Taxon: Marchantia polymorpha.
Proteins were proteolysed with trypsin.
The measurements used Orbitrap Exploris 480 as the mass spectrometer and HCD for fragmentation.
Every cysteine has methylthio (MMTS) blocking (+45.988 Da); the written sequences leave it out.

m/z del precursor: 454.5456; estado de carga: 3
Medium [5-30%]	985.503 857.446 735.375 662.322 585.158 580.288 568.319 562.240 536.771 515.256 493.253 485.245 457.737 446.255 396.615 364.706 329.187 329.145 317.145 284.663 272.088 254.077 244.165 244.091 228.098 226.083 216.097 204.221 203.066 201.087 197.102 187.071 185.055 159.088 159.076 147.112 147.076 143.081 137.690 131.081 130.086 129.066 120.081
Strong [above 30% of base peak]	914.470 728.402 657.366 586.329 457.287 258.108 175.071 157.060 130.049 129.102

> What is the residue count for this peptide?
14 residues in total.

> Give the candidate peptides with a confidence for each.
DSSSAGEAAEGRPK
P(correct): 99%

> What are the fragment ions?
147.112: y1, 244.165: y2, 457.287: y4, 586.329: y5, 657.366: y6, 329.187: y6^2, 728.402: y7, 364.706: y7^2, 857.446: y8, 914.470: y9, 457.737: y9^2, 985.503: y10, 493.253: y10^2, 536.771: y11^2, 580.288: y12^2, 203.066: b2, 129.102: y1-18, 130.086: y1-17, 568.319: y5-18, 284.663: y5-18^2, 185.055: b2-18, 272.088: b3-18, 175.071: a2, 129.066: int. AG, 131.081: int. SA-28, 143.081: int. AA, 159.076: int. SA, 187.071: int. GE, 201.087: int. EA, 216.097: int. SAG, 258.108: int. AGE, 329.145: int. AGEA

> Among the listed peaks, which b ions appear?
b2.

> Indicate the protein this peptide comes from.
non-specific serine/threonine protein kinase (AXG93_1712s1300, A0A176W0C2), residues 891 to 904.

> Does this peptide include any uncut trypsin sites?
No missed sites.

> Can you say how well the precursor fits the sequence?
The calculated m/z equals 454.5479; accordingly, the error equals -5.1 ppm.